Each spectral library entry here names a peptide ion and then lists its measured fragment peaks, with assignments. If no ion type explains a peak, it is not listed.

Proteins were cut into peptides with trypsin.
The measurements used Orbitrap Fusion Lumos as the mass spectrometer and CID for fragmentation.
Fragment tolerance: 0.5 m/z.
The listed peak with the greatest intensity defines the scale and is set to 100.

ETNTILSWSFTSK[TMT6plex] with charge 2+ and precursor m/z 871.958
376.4 11 y1
463.4 10 y2
541.4 25 b5-H2O
559.4 10 b5
564.5 19 y3
654.5 17 b6-H2O
711.6 28 y4
741.5 17 b7-H2O
759.6 13 b7
798.6 100 y5
799.5 29 y5 iso1
863.1 12 parent-H2O^2
927.6 20 b8-H2O
928.6 20 b8-NH3
945.6 14 b8
984.6 78 y6
985.6 33 y6 iso1
1071.7 64 y7
1072.7 33 y7 iso1
1184.8 75 y8
1185.7 41 y8 iso1
Match probability: 99%